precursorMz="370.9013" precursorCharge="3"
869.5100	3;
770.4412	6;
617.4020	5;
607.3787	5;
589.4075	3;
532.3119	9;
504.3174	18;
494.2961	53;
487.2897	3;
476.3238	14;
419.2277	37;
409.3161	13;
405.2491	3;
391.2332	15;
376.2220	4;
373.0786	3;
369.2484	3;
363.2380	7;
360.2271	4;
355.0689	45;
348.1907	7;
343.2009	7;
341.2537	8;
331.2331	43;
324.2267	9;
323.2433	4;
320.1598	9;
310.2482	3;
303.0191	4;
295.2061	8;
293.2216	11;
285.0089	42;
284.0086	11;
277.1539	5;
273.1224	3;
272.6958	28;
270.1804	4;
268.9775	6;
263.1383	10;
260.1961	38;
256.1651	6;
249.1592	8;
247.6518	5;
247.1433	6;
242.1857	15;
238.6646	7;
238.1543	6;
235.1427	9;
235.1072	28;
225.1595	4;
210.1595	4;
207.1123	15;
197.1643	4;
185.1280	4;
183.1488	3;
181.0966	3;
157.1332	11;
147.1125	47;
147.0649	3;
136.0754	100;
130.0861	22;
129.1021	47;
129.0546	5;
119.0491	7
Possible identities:
1) IKVYIYALK: high, 99%
Formula: C56H91N11O12
Calculated mass: 1109.6849 Da
Share of listed intensity explained: 64%
Interpreted peaks:
- 129.10: y1-H2O
- 130.09: y1-NH3
- 136.08: Y immonium
- 147.11: y1
- 157.13: int(AL-CO)
- 185.13: int(AL)
- 207.11: int(YA-CO)
- 225.16: b2-NH3
- 235.11: int(YA)
- 235.14: int(VY-CO)
- 242.19: b2
- 247.65: y4^2
- 249.16: int(YI-CO)
- 260.20: y2
- 263.14: int(VY)
- 277.15: int(YI)
- 323.24: b3-H2O
- 324.23: b3-NH3
- 331.23: y3
- 341.25: b3
- 348.19: int(IYA)
- 376.22: int(VYI)
- 391.23: int(KVY)
- 476.32: a4
- 487.29: b4-NH3
- 494.30: y4
- 504.32: b4
- 589.41: a5
- 607.38: y5
- 617.40: b5
- 770.44: y6
- 869.51: y7

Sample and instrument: Organism: Homo sapiens. Protein cleavage by trypsin. Dissociation method: HCD.